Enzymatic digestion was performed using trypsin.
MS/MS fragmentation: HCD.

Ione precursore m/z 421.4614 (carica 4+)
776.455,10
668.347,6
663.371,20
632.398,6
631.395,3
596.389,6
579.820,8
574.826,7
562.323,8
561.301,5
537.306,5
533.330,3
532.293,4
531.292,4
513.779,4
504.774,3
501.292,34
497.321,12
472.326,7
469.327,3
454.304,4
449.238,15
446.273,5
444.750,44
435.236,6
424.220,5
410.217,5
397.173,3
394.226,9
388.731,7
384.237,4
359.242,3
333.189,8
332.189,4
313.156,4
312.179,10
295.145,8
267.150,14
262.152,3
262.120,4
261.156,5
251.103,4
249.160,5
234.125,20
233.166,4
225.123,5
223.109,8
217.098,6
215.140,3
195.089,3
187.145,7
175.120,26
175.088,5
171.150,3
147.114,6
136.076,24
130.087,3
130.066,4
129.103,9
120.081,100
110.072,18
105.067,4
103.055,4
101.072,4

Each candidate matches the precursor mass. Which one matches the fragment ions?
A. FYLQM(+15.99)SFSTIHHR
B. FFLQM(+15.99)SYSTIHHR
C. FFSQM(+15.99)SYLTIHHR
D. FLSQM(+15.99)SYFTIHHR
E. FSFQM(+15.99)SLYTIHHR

FFSQM(+15.99)SYLTIHHR, listed as C.

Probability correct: 0.99
Identified fragments: 101.07: Imm-Q | 110.07: Imm-H | 120.08: Imm-F | 136.08: Imm-Y | 175.12: y1 | 187.15: internal LT-28 | 215.14: internal LT | 223.11: internal SY-28 | 225.12: y3^2+ | 251.10: internal SY | 267.15: a2 | 295.15: b2 | 312.18: y2 | 332.19: y5^2+ | 388.73: y6^2+ | 449.24: y3 | 504.77: y8-18^2+ | 513.78: y8^2+ | 562.32: y4 | 663.37: y5 | 776.46: y6
Probable second peptide in the scan: QRVIVMLYNK (3+, m/z 421.92): 147.11: y1 | 261.16: y2 | 384.24: b3 | 424.22: y3 | 497.32: b4 | 537.31: y4 | 596.39: b5 | 668.35: y5